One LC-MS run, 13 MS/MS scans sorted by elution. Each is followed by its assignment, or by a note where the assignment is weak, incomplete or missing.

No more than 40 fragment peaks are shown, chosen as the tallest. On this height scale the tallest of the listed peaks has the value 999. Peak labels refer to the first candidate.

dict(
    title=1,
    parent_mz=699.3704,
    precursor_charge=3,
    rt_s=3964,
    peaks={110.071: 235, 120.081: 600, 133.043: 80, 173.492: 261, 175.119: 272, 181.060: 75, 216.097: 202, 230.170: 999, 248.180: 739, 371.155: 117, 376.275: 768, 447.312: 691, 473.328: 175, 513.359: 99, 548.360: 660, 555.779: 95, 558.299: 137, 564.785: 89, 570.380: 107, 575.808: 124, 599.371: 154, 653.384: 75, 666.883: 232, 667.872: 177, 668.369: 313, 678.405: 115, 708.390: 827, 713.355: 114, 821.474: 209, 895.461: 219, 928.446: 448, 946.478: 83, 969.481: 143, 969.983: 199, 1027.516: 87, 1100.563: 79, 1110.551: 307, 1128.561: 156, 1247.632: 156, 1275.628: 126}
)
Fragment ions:
y1	376.275
y2	447.312
y3	548.360
y4	708.390
y5	821.474
b2	216.097
b5	558.299
b9	928.446
b10	1027.516
b11	1128.561
b11^2	564.785
b12	1275.628
b11-H2O	1110.551
b11-H2O^2	555.779
a11	1100.563
a12	1247.632
PGTD internal	371.155
imm(F)	120.081
imm(C(cam))	133.043
whole tag	230.170
Hits:
* SQSVRPGTDVTFIC[Carbamidomethyl]TAK[TMT6plex], probability 99%
Formula: C87[13C]4H151N24[15N]O29S

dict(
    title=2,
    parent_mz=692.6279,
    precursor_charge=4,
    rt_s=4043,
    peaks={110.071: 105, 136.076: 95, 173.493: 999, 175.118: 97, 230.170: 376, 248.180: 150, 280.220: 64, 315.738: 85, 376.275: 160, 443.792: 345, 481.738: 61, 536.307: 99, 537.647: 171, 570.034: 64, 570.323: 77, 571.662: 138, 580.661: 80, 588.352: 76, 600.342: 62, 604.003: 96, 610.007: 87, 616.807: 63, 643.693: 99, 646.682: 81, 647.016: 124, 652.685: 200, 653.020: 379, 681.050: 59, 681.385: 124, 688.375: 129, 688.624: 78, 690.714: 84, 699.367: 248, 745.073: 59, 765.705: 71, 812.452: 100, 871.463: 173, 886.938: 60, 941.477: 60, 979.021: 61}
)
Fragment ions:
y1	376.275
y2	536.307
y3	699.367
y4	812.452
b4^2	443.792
b7^2	588.352
b11^3	537.647
b12^3	580.661
b14^3	652.685
precursor-NH3^4	688.375
imm(H)	110.071
imm(Y)	136.076
whole tag	230.170
b14^3+i	653.020
precursor-NH3^4+i	688.624
Hits:
* [TMT6plex]-K[TMT6plex]ALDSTTVAAH[Carbamidomethyl]ESEIYC[Carbamidomethyl]K[TMT6plex], probability 35%
* none of these, probability 65%

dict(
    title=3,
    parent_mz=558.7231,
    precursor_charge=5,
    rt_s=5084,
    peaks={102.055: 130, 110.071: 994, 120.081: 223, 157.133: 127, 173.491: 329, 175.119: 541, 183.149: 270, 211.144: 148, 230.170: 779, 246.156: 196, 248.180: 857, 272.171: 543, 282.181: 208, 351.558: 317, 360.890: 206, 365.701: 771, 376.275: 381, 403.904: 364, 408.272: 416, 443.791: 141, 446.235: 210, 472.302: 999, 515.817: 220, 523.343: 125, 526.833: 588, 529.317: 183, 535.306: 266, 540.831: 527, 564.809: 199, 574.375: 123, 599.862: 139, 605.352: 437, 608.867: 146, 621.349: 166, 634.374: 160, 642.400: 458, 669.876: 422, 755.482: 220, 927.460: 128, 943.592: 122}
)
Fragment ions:
y1	175.119
y4	446.235
y6^2	365.701
y10^2	564.809
y11^2	621.349
y12^2	669.876
b3^2	408.272
b4^2	443.791
b5	943.592
b5^2	472.302
b6^2	540.831
b6^3	360.890
b7^2	605.352
b7^3	403.904
y8-NH3	927.460
PL-CO internal	183.149
PL internal	211.144
PLA internal	282.181
imm(E)	102.055
imm(H)	110.071
whole tag	230.170
Hits:
* [TMT6plex]-K[TMT6plex]LDAGHELQPLAIVDQRPSSR picked at isotope +1, probability 99%
Formula: C116[13C]8H208N34[15N]2O36 | Organism: Sus scrofa

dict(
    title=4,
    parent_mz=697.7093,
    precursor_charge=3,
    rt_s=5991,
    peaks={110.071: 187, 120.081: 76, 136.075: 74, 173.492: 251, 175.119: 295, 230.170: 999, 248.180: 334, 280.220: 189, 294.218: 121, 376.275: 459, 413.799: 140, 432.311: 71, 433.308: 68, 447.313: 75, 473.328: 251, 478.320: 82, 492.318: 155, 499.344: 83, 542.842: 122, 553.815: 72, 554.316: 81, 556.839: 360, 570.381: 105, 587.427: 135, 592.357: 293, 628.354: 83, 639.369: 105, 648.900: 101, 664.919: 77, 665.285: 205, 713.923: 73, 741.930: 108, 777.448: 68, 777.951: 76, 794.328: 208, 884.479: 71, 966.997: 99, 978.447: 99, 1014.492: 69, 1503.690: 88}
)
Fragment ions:
y1	175.119
y6	665.285
y7	794.328
y9	978.447
y14	1503.690
b1	587.427
b1^2	294.218
b5^2	492.318
b6^2	556.839
b7^2	592.357
b8^2	648.900
b10^2	741.930
b11^2	777.448
whole tag	230.170
b11^2+i	777.951
Hits:
* [TMT6plex]-K[TMT6plex]PGLEEAIEGAC[Carbamidomethyl]AMR picked at isotope +1, probability 99%
Formula: C83[13C]8H154N22[15N]2O27S2 | Organism: Sus scrofa

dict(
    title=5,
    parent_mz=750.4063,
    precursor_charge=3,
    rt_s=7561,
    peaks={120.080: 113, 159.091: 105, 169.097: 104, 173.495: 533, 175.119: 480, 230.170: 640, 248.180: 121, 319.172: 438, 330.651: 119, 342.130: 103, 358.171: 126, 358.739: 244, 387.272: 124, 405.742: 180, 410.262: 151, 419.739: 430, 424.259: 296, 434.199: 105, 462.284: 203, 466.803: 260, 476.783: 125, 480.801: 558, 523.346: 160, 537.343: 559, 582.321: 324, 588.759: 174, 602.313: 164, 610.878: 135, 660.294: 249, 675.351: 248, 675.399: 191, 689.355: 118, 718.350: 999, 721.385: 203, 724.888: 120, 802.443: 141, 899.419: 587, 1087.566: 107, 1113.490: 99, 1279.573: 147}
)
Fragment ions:
y1	175.119
y3	319.172
y4	434.199
y6	660.294
y6^2	330.651
y9	899.419
b2^2	358.739
b3^2	424.259
b4^2	480.801
b5^2	537.343
b6^2	610.878
b7^2	675.399
PED internal	342.130
imm(F)	120.080
whole tag	230.170
Hits:
* [TMT6plex]-K[TMT6plex]EMLLFEPAAPEDSGR picked at isotope +1, probability 99%
Formula: C94[13C]8H164N22[15N]2O30S

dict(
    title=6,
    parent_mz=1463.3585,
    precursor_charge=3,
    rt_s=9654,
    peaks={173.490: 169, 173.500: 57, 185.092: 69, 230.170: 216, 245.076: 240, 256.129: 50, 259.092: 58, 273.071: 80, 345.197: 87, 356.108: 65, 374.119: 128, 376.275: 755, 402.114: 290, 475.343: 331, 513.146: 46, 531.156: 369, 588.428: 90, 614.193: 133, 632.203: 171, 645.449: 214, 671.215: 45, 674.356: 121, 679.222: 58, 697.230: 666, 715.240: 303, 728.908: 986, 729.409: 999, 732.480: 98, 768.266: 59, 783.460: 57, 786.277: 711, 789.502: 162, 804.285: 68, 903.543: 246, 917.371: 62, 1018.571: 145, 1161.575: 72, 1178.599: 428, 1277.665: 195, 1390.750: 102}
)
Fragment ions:
y1	376.275
y2	475.343
y3	588.428
y4	645.449
y5	732.480
y6	789.502
y7	903.543
y8	1018.571
y9	1178.599
y10	1277.665
y11	1390.750
y9-NH3	1161.575
DEE-H2O internal	356.108
DEE internal	374.119
whole tag	230.170
Hits:
* [TMT6plex]-LLTHPC[Carbamidomethyl]TSADC[Carbamidomethyl]TK[TMT6plex]MC[Carbamidomethyl]DDEETTALVC[Carbamidomethyl]DNGSGLVK[TMT6plex] picked at isotope +2, probability 90%
Formula: C172[13C]12H304N45[15N]3O64S5 | Organism: Sus scrofa

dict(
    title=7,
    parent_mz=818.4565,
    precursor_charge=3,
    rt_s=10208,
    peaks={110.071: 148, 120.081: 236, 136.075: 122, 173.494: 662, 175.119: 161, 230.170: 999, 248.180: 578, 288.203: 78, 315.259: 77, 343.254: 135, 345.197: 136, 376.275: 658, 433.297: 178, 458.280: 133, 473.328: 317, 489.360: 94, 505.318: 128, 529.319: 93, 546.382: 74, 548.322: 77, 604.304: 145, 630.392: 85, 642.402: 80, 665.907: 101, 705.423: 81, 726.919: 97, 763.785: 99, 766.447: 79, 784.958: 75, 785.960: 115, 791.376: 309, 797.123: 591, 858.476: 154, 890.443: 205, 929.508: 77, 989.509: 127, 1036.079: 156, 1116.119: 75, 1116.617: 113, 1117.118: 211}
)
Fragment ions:
y1	376.275
b1	458.280
b2	529.319
b3	642.402
b5	858.476
b6	929.508
precursor-CH4SO^3	797.123
whole tag	230.170
Hits:
* [TMT6plex]-K[Succinyl]AITDAAMM[Oxidation]AEELK[TMT6plex]K[TMT6plex], probability 20%
* [TMT6plex]-K[Succinyl]AITDAAM[Oxidation]MAEELK[TMT6plex]K[TMT6plex], probability 20%
* none of these, probability 60%
Positional isomers that this scan does not fully resolve.

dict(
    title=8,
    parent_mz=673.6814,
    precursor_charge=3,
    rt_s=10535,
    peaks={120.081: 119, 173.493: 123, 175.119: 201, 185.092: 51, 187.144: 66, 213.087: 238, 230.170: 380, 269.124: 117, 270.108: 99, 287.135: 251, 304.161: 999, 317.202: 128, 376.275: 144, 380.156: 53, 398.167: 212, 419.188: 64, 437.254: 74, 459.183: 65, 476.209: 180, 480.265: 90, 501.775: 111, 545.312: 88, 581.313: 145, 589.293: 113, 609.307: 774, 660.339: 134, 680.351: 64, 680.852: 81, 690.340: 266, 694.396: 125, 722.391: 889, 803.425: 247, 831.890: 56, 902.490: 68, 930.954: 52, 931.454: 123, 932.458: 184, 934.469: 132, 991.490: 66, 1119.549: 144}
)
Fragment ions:
y1	376.275
y6^2	501.775
y9^2	680.351
b1	317.202
b3	545.312
b4	660.339
whole tag	230.170
y9^2+i	680.852
Hits:
* [TMT6plex]-SIDDLEDELYAQK[TMT6plex] + a sodium ion in place of a proton (+21.982 Da) (site open), probability 40%
* none of these, probability 60%

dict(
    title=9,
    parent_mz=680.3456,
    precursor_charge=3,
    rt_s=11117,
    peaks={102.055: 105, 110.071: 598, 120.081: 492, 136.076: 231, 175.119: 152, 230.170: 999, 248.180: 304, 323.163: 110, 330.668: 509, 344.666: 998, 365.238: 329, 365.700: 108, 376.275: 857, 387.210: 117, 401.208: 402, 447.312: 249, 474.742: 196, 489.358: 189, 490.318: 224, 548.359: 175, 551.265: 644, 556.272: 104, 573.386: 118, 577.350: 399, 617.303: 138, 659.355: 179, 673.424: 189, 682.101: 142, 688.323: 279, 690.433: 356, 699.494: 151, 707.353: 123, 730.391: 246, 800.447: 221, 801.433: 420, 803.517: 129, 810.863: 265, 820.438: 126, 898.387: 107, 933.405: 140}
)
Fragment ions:
y1	175.119
y7	898.387
b5	800.447
imm(E)	102.055
imm(Y)	136.076
whole tag	230.170
Hits:
* [TMT6plex]-WVLN[Deamidated]GVELTNSEEYR, probability 30%
* none of these, probability 70%

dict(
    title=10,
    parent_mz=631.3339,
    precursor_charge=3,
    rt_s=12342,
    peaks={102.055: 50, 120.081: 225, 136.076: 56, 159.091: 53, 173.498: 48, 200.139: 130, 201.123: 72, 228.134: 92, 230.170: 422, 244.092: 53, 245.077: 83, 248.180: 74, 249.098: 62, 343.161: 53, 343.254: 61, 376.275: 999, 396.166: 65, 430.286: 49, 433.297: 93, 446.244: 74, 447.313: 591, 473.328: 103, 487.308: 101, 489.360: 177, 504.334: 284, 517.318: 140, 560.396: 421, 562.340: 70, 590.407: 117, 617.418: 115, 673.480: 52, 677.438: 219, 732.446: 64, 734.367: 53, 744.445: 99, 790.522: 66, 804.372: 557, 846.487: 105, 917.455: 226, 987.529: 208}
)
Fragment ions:
y1	376.275
y2	447.313
y3	560.396
y4	673.480
b2	228.134
y2-NH3	430.286
a2	200.139
imm(E)	102.055
whole tag	230.170
Hits:
* NLTEEM[Oxidation]AGLDEIIAK[TMT6plex], probability 90%
Formula: C78[13C]4H139N18[15N]O29S

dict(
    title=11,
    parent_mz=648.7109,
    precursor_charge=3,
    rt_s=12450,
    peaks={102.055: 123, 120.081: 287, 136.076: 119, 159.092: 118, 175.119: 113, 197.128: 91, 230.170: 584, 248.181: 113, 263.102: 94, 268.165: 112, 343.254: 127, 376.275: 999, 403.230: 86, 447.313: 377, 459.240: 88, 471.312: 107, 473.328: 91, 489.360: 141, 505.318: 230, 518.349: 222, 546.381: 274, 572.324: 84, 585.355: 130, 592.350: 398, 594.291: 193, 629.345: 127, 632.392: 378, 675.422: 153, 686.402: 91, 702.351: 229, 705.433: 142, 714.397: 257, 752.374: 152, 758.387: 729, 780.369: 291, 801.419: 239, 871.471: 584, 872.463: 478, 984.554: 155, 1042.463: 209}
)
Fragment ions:
y1	376.275
y2	447.313
y3	518.349
y4	632.392
b2	459.240
b3	572.324
b4	629.345
b5	758.387
b6	871.471
b7	984.554
y9-NH3^2	585.355
imm(E)	102.055
whole tag	230.170
Hits:
* [TMT6plex]-N[Deamidated]NLGELINTLNAAK[TMT6plex], probability 55%
* [TMT6plex]-NN[Deamidated]LGELINTLNAAK[TMT6plex], probability 40%
Positional isomers that this scan does not fully resolve.

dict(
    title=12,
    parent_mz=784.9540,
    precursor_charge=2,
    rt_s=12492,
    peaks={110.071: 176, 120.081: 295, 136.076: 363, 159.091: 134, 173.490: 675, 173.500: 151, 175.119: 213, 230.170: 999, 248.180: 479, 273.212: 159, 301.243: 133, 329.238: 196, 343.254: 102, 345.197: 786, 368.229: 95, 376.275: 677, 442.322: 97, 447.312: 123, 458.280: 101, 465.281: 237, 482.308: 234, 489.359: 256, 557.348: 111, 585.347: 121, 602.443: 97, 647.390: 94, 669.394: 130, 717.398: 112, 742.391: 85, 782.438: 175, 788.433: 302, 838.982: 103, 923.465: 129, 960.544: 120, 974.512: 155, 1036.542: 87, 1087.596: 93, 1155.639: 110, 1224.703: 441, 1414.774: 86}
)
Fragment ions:
y1	175.119
y4	482.308
y11	1224.703
b1	345.197
b5	717.398
b6	788.433
b7	974.512
b8	1087.596
y3-NH3	368.229
y4-NH3	465.281
imm(W)	159.091
whole tag	230.170
Hits:
* [TMT6plex]-N[Deamidated]SATLAWLPPLR, probability 99%
Formula: C70[13C]4H118N17[15N]O19

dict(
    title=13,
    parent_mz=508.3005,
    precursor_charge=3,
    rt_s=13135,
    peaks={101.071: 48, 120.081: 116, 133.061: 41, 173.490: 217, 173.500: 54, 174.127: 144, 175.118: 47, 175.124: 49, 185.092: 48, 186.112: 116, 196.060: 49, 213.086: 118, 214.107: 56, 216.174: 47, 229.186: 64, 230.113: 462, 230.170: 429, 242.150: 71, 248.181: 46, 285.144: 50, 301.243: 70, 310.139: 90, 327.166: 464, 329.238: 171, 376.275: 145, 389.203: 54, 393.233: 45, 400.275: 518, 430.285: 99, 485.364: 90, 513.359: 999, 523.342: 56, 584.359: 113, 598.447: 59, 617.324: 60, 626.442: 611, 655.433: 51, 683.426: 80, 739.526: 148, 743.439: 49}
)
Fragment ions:
y1	133.061
y2	230.113
y3	327.166
b1	329.238
b2	400.275
b3	513.359
b4	626.442
b5	739.526
y2-NH3	213.086
y3-NH3	310.139
a1	301.243
a3	485.364
a4	598.447
LQ internal	242.150
imm(Q)	101.071
whole tag	230.170
Hits:
* [TMT6plex]-VALILQNVDPPN picked at isotope +1, probability 99%
Formula: C66[13C]4H117N16[15N]O20 | Organism: Sus scrofa

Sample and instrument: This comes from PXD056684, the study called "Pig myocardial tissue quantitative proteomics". The specimen is from Sus scrofa domesticus. Experimental condition: strain: Large White; material: myocardial tissue. The digesting enzyme was trypsin. MS instrument: Orbitrap Fusion | fragmentation: HCD.